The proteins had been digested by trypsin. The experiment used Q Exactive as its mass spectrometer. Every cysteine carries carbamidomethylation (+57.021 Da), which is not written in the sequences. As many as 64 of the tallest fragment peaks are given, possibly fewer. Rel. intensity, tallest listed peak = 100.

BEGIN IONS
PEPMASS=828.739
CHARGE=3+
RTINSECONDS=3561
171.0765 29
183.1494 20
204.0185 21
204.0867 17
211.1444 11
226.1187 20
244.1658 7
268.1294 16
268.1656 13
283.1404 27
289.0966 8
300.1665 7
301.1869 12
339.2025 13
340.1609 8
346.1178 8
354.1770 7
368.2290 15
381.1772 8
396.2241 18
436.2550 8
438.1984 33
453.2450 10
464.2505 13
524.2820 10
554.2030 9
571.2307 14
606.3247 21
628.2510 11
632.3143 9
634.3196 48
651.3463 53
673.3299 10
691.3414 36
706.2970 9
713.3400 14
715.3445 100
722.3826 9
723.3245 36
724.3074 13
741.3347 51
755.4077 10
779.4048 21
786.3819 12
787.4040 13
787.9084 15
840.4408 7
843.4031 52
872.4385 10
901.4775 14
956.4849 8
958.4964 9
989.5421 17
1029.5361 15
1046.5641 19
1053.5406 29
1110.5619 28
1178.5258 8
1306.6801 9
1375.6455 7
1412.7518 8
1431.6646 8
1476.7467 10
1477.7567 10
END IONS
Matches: {"GCAGPQGIP[Oxidation]GPP[Oxidation]GPVGPLGAP[Oxidation]GPM[Oxidation]GPK": "toss-up", "GCAGPQGIP[Oxidation]GPP[Oxidation]GPVGPLGAP[Oxidation]GP[Oxidation]MGPK": "long shot"}
Same sequence; the site is what is uncertain.
Peak identities, taking the likeliest candidate: [(244.1658, "y2"), (301.1869, "y3"), (715.3445, "y7"), (786.3819, "y8"), (843.4031, "y9"), (956.4849, "y10"), (1053.5406, "y11"), (1110.5619, "y12"), (1306.6801, "y14"), (1476.7467, "y16"), (787.4040, "y17^2"), (872.4385, "y19^2"), (289.0966, "b3"), (346.1178, "b4"), (571.2307, "b6"), (628.2510, "b7"), (741.3347, "b8"), (1178.5258, "b13"), (1431.6646, "b16"), (651.3463, "y7-CH4SO"), (722.3826, "y8-CH4SO"), (779.4048, "y9-CH4SO"), (989.5421, "y11-CH4SO"), (1046.5641, "y12-CH4SO"), (1412.7518, "y16-CH4SO"), (755.4077, "y17-CH4SO^2"), (840.4408, "y19-CH4SO^2"), (554.2030, "b6-NH3"), (723.3245, "b8-H2O"), (724.3074, "b8-NH3"), (713.3400, "a8"), (226.1187, "int(AGP)"), (268.1294, "int(P[Oxidation]GP)"), (268.1656, "int(GPL)"), (283.1404, "int(GPQ)"), (339.2025, "int(PLGA)"), (340.1609, "int(GPQG)"), (354.1770, "int(AGPQ)"), (381.1772, "int(P[Oxidation]GPP[Oxidation])"), (396.2241, "int(PQGI)"), (438.1984, "int(P[Oxidation]GPP[Oxidation]G)"), (464.2505, "int(PP[Oxidation]GPV)"), (787.9084, "y17^2 isotope"), (1477.7567, "y16 isotope")]